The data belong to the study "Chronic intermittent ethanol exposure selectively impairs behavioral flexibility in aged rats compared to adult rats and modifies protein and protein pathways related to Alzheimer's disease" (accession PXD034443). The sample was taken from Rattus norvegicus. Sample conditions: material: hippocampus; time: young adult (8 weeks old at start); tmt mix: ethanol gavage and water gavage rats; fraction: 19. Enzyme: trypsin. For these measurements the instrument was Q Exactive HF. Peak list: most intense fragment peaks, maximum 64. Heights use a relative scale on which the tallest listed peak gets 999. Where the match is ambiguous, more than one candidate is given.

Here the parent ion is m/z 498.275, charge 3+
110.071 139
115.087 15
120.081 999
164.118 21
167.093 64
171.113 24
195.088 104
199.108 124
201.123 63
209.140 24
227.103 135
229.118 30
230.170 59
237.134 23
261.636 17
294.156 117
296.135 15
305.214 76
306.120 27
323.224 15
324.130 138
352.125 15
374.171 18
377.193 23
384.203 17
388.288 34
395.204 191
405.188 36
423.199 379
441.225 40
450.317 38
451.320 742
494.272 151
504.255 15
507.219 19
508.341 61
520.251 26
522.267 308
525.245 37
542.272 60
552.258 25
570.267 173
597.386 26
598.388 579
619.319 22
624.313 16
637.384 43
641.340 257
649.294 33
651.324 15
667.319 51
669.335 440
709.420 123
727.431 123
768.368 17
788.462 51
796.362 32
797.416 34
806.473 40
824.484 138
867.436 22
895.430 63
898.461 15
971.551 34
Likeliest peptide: VEGHVFPEFK[+304.2071]
Match probability: 0.99
Alternative assignments: n/a
Molecular formula: C65[13C]7H106N14[15N]2O18; Calculated mass: 1491.8047 Da; Protein match: Hepatocyte growth factor-regulated tyrosine kinase substrate (Hgs, Q9JJ50); Residues: 137-146; Taxon: Rattus norvegicus; Observed mass: 1491.803 Da; Residues the ladder does not order: V1-E2, G3-H4
Peaks accounted for: 110.071 H immonium; 120.081 F immonium; 167.093 internal-GH-CO; 195.088 internal-GH; 199.108 internal-PE-CO; 201.123 a2+; 209.140 internal-HV-CO; 227.103 internal-PE; 229.118 b2+; 237.134 internal-HV; 261.636 b5++; 294.156 internal-GHV; 305.214 whole tag; 306.120 internal-EGH-H2O; 324.130 internal-EGH; 374.171 internal-FPE; 384.203 internal-HVF; 395.204 a4+; 405.188 b4-H2O+; 423.199 b4+; 441.225 internal-GHVF; 451.320 y1+; 494.272 a5+; 504.255 b5-H2O+; 522.267 b5+; 598.388 y2+; 641.340 a6+; 651.324 b6-H2O+; 669.335 b6+; 709.420 y3-H2O+; 727.431 y3+; 806.473 y4-H2O+; 824.484 y4+; 867.436 a8+; 895.430 b8+; 971.551 y5+